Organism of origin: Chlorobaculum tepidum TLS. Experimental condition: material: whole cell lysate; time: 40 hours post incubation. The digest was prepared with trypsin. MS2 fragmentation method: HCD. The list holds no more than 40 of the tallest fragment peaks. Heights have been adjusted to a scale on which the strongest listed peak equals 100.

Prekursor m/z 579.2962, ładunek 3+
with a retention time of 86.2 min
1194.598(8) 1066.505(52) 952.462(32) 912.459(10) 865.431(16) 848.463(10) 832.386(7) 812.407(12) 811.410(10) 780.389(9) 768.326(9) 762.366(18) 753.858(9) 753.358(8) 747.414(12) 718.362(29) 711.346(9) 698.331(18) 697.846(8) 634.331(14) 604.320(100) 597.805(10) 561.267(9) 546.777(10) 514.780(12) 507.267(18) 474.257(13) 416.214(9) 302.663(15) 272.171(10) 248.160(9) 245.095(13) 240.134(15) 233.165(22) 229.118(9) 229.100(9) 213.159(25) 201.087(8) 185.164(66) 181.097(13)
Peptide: IVEAEKNSFNPGQFR (confidence 99%)
Chemical formula: C77H118N22O24; Monoisotopic mass: 1734.8689 Da; Precursor mass error: -1.2 ppm; Cleavages seen: 9 of 14; Precursor neutral mass: 1734.867 Da; Residues the ladder does not order: I1-V2, A4-E5, G12-R15
Assigned peaks: 507.267 is y4, 604.320 is y5, 302.663 is y5^2, 718.362 is y6, 865.431 is y7, 952.462 is y8, 1066.505 is y9, 1194.598 is y10, 597.805 is y10^2, 697.846 is y12^2, 762.366 is y13^2, 213.159 is b2, 753.358 is y13-H2O^2, 753.858 is y13-NH3^2, 185.164 is a2, 201.087 is int EA, 229.118 is int VE